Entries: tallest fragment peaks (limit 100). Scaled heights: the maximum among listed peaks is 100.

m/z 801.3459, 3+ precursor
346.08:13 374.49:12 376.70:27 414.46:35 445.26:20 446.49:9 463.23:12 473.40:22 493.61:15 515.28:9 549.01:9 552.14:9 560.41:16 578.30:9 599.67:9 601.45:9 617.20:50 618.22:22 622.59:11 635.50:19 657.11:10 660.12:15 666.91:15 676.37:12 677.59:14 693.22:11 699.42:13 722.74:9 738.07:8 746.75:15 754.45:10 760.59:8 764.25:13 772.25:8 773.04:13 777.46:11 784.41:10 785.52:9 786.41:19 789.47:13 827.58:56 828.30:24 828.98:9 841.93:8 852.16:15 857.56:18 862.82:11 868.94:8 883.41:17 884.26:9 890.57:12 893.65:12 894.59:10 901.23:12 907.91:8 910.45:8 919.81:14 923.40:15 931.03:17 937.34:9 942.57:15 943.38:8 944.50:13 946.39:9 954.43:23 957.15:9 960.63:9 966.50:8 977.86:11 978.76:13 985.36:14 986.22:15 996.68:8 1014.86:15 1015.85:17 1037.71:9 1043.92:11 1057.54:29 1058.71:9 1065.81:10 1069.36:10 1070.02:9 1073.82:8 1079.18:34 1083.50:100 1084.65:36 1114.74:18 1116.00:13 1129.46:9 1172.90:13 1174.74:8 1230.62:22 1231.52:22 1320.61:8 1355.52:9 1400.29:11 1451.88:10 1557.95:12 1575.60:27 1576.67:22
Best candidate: (+229.16)-EVS(+79.97)EEAEFDDDPLGDAGAAR
Certainty: 0.99
PTMs: a TMT 6/10/11-plex tag on the N-terminus and phosphorylation on S3
Molecular formula: C94[13C]4H150N24[15N]O43P
Calculated mass: 2401.0161 Da
Precursor mass error: -0.1 ppm
Source protein: LD42159p (ReepA, Q8SX60)
Location: 354-373
Organism: Drosophila melanogaster
Neutral mass: 2401.016 Da
Order taken from the database: E1-E4, P12-L13, G17-A18
Fragment ions: y9++ = 414.46, y5 = 445.26, y6 = 560.41, y7 = 617.20, y7 M+1 = 618.22, b4 = 754.45, y15++ = 760.59, y9 = 827.58, b5 = 883.41, b5 M+1 = 884.26, b13++ = 893.65, y10 = 942.57, y10 M+1 = 943.38, b6 = 954.43, b16++ = 1014.86, y11 = 1057.54, y11 M+1 = 1058.71, b18++ = 1079.18, b7 = 1083.50, b7 M+1 = 1084.65, b19++ = 1114.74, b8 = 1230.62, b11 = 1575.60, b11 M+1 = 1576.67

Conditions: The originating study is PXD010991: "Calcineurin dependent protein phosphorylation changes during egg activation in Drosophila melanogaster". Sample source (organism): Drosophila melanogaster. The study examines how the calcium-activated phosphatase calcineurin regulates protein phosphorylation and abundance during egg stimulation in Drosophila. Mature oocytes and activated unfertilized eggs from control females and from females with germline calcineurin perturbation (CanB2 knockdown or constitutively active CnA) were compared by TMT10plex-labelled global proteomics and TiO2-enriched phosphoproteomics. Sample details: material: mature oocytes and activated unfertilized eggs (mixed in TMT set); extract: global proteome (high-pH reversed-phase fractions combined); mixed conditions: control and calcineurin-perturbed germline, oocyte and activated egg. Protein digestion was performed with trypsin. Instrument | Orbitrap Fusion. Low-resolution MS/MS; allow 0.5 m/z on fragment masses.